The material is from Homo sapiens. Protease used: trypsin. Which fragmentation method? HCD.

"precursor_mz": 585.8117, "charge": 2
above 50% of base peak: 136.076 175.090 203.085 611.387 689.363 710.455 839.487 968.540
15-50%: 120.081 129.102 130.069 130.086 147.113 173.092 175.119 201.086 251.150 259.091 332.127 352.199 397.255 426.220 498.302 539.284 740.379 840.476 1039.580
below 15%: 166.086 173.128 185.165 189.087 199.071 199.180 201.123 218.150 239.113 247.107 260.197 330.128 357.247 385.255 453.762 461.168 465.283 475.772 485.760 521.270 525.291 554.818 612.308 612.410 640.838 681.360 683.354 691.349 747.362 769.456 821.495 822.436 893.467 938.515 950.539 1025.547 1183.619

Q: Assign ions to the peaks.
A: y1 (147.11), y2 (260.20), y3 (397.26), y4 (498.30), y5 (611.39), y6 (710.46), y8 (968.54), y9 (1039.58), b2 (203.09), b3 (332.13), b4 (461.17), y1-H2O (129.10), y1-NH3 (130.09), y8-H2O++ (475.77), a2 (175.09), internal AQ[Deamidated]-CO (173.09), internal AQ[Deamidated] (201.09), internal TH (239.11), internal HL (251.15), internal Q[Deamidated]E (259.09), internal AQ[Deamidated]E (330.13), internal LTH (352.20), internal LTHL (465.28)

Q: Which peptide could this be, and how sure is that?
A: MAQ[Deamidated]EVLTHLK - 0.99

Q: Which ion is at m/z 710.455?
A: m/z 710.455, ion y6, the last 6 residues (VLTHLK), charge 1+.

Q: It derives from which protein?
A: Exportin-1 (XPO1, O14980), residues 45 to 54.

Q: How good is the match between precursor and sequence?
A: The m/z should be 585.8130 in theory, so the error is -2.2 ppm.